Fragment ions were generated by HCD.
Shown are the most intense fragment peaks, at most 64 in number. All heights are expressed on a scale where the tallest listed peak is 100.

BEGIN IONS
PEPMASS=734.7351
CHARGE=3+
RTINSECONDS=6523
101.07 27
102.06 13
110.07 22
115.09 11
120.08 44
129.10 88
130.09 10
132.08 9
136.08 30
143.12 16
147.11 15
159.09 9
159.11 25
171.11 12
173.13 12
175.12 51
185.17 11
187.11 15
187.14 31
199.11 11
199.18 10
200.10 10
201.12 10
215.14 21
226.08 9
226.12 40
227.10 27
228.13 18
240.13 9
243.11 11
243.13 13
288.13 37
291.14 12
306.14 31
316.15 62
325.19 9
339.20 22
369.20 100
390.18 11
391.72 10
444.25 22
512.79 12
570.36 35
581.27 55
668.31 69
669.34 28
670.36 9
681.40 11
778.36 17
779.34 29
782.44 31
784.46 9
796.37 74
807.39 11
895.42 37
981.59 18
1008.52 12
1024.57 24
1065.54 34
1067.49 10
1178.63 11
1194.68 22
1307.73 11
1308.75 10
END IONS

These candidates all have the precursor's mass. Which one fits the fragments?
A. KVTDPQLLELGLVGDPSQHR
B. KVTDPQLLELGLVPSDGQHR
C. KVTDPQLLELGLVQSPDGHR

Option C. Matched b and y ions per candidate: 12 for A, 12 for B and 15 for C.

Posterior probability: 99%
Marked peaks: 101.07 = Q immonium; 102.06 = E immonium; 110.07 = H immonium; 143.12 = internal LG-CO; 171.11 = internal LG; 173.13 = internal VT-CO; 175.12 = y_1+; 201.12 = internal VT; 215.14 = internal LE-CO; 226.12 = internal PQ; 228.13 = internal VQ; 243.13 = internal LE; 291.14 = y_5++; 316.15 = internal VTD; 339.20 = internal PQL; 369.20 = y_3+; 390.18 = y_7-NH3++; 391.72 = b_7++; 444.25 = b_4+; 512.79 = b_9++; 581.27 = y_5+; 668.31 = y_6+; 778.36 = y_7-H2O+; 779.34 = y_7-NH3+; 782.44 = b_7+; 796.37 = y_7+; 1008.52 = y_9+; 1024.57 = b_9+; 1065.54 = y_10+; 1178.63 = y_11+; 1194.68 = b_11+